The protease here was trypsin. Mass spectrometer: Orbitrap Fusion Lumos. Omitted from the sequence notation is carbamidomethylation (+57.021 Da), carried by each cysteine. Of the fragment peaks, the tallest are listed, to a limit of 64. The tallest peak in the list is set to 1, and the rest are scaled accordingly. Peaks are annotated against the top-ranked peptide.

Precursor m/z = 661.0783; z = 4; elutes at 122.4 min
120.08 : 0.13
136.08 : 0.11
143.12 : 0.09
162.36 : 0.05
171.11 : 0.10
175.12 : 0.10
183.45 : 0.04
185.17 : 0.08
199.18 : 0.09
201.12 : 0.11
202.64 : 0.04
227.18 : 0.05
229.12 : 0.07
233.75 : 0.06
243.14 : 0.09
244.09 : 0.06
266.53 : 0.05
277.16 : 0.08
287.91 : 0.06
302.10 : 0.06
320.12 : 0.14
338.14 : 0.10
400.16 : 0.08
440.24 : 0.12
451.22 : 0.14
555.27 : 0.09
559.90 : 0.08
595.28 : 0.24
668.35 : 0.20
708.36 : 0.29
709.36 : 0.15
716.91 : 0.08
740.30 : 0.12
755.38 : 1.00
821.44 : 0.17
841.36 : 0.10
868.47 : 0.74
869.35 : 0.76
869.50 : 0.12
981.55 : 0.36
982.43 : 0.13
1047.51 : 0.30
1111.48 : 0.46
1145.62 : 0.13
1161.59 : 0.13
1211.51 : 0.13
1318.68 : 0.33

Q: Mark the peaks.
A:
- 755.38: y6
- 869.35: b7
- 868.47: y7
- 1111.48: b9
- 981.55: y8
- 1318.68: y11
- 668.35: y5
- 821.44: y14-H2O++
- 451.22: LSSY internal
- 320.12: SSY-H2O internal
- 982.43: b8
- 120.08: immonium F
- 440.24: y3
- 740.30: b6
- 201.12: LS internal
- 136.08: immonium Y
- 338.14: SSY internal
- 175.12: y1
- 841.36: a7
- 199.18: LI-CO internal
- 243.14: EL internal
- 555.27: y4
- 400.16: b3
- 277.16: YL internal
- 229.12: EV internal
- 244.09: EN internal
- 227.18: LI internal

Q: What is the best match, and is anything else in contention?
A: FDHPENELEVLSSYLISLDQHR (high)

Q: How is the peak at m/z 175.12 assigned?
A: The ion observed at m/z 175.12 is y1. It represents the last residue (R), charge 1+.

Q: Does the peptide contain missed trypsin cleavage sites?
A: Zero missed sites.

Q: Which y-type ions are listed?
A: y1, y3, y4, y5, y6, y7, y8 and y11.